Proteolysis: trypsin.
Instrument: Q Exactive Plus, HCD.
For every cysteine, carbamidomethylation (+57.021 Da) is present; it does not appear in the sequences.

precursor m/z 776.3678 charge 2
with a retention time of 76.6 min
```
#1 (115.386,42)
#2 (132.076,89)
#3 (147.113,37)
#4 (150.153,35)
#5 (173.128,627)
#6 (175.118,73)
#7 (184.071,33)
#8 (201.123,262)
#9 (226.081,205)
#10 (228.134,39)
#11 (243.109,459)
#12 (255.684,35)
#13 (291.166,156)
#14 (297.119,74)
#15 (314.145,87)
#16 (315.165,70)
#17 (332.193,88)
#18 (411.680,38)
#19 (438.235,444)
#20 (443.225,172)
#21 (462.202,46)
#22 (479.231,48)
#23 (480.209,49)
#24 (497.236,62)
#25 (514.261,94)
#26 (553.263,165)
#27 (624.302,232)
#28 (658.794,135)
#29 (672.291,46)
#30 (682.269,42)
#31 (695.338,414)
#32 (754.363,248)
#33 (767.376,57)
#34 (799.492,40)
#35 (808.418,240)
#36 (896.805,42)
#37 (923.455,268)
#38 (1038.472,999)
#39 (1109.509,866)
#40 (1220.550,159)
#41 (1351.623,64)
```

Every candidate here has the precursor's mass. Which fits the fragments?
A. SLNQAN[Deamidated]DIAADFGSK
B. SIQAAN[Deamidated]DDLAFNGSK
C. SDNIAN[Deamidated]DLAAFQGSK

Answer: A (SLNQAN[Deamidated]DIAADFGSK). Number of matched b and y ions: 15 for A, 4 for B and 2 for C.

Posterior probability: 99%
Annotation:
mz,ion
147.113,y_1
173.128,a_2
201.123,b_2
228.134,internal LN
243.109,internal NQ
291.166,y_3
314.145,internal NQA
315.165,b_3
438.235,y_4
443.225,b_4
497.236,b_5-NH3
514.261,b_5
553.263,y_5
624.302,y_6
695.338,y_7
808.418,y_8
923.455,y_9
1038.472,y_10
1109.509,y_11
1220.550,y_12-NH3
1351.623,y_13